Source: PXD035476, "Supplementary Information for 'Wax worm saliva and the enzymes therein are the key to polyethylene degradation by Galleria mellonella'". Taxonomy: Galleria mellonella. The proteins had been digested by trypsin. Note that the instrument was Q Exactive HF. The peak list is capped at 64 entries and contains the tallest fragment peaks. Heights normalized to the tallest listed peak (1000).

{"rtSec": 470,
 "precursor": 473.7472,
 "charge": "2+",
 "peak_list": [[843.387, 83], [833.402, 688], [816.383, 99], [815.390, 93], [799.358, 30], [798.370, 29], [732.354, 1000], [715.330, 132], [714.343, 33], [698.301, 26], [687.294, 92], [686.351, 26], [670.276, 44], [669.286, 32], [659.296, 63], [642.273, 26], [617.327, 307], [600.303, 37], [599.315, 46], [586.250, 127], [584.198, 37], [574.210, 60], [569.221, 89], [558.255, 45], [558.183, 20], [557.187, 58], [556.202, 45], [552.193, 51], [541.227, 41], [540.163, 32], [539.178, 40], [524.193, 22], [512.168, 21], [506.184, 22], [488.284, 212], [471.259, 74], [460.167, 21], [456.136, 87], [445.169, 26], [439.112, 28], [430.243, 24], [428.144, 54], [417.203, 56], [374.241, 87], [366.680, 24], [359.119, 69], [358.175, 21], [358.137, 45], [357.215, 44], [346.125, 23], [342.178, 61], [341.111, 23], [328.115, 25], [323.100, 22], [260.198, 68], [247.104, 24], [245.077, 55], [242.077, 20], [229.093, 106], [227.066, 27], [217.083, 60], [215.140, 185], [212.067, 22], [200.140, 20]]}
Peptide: LTN[Deamidated]ENNIK
Confidence in the match: 0.99
Modifications: deamidation on N3
Chemical formula: C39H67N11O16
Calculated monoisotopic mass: 945.4767 Da
Bonds covered: 6 of 7
From protein: Basic juvenile hormone-suppressible protein 1 (LOC113509921, A0A6J1WF64)
Species: Galleria mellonella
Precursor neutral mass: 945.480 Da
Stretches of unproven order: I7-K8
Peak labels:
* 215.140 = b2
* 217.083 = int TN[Deamidated]
* 227.066 = int N[Deamidated]E-18
* 229.093 = int NN
* 245.077 = int N[Deamidated]E
* 260.198 = y2
* 328.115 = int TN[Deamidated]E-18
* 341.111 = int N[Deamidated]EN-18
* 342.178 = int NNI
* 346.125 = int TN[Deamidated]E
* 357.215 = y3-17
* 358.137 = int ENN
* 359.119 = int N[Deamidated]EN
* 366.680 = y6^2
* 374.241 = y3
* 417.203 = y7^2
* 460.167 = int TN[Deamidated]EN
* 471.259 = y4-17
* 488.284 = y4
* 599.315 = y5-18
* 600.303 = y5-17
* 617.327 = y5
* 669.286 = b6-18
* 670.276 = b6-17
* 687.294 = b6
* 714.343 = y6-18
* 715.330 = y6-17
* 732.354 = y6
* 815.390 = y7-18
* 816.383 = y7-17
* 833.402 = y7